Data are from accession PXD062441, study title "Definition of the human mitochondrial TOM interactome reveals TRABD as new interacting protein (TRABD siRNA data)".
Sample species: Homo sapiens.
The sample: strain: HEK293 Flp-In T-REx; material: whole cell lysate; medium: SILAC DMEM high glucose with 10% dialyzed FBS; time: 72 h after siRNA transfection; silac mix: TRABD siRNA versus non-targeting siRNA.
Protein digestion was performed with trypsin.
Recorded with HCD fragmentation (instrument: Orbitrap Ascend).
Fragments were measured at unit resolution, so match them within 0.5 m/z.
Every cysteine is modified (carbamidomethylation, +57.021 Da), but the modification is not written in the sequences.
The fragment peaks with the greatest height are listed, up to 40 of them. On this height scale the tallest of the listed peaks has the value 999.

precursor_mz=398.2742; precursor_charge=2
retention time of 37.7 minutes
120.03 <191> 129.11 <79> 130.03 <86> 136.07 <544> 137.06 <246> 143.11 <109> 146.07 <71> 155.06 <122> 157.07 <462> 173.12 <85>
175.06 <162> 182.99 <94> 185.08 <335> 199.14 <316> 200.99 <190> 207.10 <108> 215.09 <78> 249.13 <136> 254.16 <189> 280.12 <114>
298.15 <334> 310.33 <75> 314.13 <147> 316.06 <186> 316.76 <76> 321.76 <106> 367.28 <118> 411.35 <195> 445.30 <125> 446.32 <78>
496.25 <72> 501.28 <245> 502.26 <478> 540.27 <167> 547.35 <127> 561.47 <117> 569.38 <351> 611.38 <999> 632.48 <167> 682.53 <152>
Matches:
#1 LITTLVK[Label:13C(6)15N(2)] - 0.45
#2 LLTTLVK[Label:13C(6)15N(2)] - 0.45
Measured neutral mass: 794.534 Da
What each peak is, taking the likeliest candidate:
mz,ion
155.06,y1
199.14,a2
254.16,y2
310.33,b3-H2O
367.28,y3
411.35,b4-H2O
569.38,y5
682.53,y6